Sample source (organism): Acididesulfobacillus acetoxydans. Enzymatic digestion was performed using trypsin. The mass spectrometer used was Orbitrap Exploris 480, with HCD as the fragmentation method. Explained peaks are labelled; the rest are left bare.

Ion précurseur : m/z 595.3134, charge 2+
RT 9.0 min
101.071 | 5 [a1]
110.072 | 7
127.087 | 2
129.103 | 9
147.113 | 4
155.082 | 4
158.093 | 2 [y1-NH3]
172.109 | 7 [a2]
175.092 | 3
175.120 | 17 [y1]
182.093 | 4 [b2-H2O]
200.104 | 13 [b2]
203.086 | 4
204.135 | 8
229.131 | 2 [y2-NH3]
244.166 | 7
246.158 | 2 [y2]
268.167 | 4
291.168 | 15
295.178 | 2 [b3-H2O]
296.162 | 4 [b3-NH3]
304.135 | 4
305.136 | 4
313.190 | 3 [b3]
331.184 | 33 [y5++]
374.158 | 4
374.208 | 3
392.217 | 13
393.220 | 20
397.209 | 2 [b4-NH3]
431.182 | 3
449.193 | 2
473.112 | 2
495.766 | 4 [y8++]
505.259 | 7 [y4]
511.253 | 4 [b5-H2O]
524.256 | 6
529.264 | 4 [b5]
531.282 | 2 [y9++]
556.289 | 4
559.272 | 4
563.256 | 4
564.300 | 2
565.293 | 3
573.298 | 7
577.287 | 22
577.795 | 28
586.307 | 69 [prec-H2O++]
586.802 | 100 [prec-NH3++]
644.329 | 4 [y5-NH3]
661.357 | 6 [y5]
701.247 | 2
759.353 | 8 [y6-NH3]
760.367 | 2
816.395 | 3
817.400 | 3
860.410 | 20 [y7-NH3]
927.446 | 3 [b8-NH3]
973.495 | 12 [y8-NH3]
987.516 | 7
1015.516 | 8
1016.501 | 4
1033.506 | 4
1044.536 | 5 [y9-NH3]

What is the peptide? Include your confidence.
QAITDRMQAR
How sure: 99%
Competing matches: n/a

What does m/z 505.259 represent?
For m/z 505.259, the assignment is y4: the last 4 residues (MQAR), charge 1+.

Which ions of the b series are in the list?
b2, b3 and b5.

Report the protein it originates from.
DUF2680 domain-containing protein (DEACI_1473, A0A8S0WG29), residues 109 to 118.